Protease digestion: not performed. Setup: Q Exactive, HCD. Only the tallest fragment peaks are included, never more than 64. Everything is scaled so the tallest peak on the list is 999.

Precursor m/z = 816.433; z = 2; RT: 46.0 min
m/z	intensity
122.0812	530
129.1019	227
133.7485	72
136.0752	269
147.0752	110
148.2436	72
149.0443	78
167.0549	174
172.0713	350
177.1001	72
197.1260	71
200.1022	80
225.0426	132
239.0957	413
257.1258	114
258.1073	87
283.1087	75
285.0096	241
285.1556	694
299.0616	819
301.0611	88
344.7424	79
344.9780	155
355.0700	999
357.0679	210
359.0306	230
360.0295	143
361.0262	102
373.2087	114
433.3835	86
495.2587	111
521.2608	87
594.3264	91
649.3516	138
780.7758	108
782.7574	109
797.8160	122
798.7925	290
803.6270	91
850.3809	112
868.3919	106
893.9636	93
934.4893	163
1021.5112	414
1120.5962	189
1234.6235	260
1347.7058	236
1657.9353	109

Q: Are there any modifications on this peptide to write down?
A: No, none to report.

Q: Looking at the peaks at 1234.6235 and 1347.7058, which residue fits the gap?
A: The spacing comes out at 113.0823. That corresponds to leucine or isoleucine (L/I), residue mass 113.0841.

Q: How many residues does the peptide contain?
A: Residues: 16.

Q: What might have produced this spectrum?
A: NGILNVSAVDKSTGKE
Probability correct: 99%

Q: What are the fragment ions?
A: b2 at 172.0713, b3 at 285.1556, b5-NH3 at 495.2587, y5 at 521.2608, b6-NH3 at 594.3264, y6 at 649.3516, y9 at 934.4893, y10 at 1021.5112, y11 at 1120.5962, y12 at 1234.6235, y13 at 1347.7058

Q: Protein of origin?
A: Heat shock cognate 71 kDa protein (HSPA8, P11142), residues 483 to 498.

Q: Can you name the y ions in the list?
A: y5, y6, y9, y10, y11, y12 and y13.

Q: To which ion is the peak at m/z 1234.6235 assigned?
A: m/z 1234.6235: y12, the last 12 residues (NVSAVDKSTGKE), charge 1+.